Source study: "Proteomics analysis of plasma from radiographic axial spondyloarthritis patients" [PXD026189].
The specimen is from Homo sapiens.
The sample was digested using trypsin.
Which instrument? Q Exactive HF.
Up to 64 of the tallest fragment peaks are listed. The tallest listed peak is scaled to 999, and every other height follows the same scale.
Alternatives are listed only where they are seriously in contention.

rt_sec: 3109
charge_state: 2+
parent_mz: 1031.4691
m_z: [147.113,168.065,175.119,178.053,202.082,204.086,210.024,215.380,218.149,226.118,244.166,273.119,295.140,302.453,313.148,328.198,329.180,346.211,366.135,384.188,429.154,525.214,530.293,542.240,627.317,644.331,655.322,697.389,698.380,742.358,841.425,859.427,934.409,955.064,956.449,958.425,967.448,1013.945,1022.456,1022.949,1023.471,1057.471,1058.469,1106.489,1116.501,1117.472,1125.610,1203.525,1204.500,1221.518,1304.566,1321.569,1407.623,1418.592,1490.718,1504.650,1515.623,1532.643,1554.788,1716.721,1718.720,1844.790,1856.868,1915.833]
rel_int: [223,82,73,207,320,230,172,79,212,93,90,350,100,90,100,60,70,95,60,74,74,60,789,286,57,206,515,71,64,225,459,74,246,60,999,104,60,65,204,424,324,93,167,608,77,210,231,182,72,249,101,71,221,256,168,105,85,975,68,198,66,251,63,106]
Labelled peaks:
147.113	y1
218.149	y2
346.211	y3
530.293	y5
644.331	y6
859.427	y8
1106.489	y10
1221.518	y11
1407.623	y13
429.154	b3
542.240	b4
655.322	b5
742.358	b6
841.425	b7
956.449	b8
1116.501	b9
1203.525	b10
1304.566	b11
1418.592	b12
1532.643	b13
1716.721	b15
1844.790	b16
1915.833	b17
958.425	b17++
328.198	y3-H2O
329.180	y3-NH3
627.317	y6-NH3
1204.500	y11-NH3
525.214	b4-NH3
1515.623	b13-NH3
1504.650	a13
1022.456	p-H2O++
1022.949	p-NH3++
295.140	internal PSQ-H2O
313.148	internal PSQ
384.188	internal PSQA
Peptide: C[+39.9949]REILSVDC[+57.0215]STNNPSQAK [70%]
Measured neutral mass: 2060.924 Da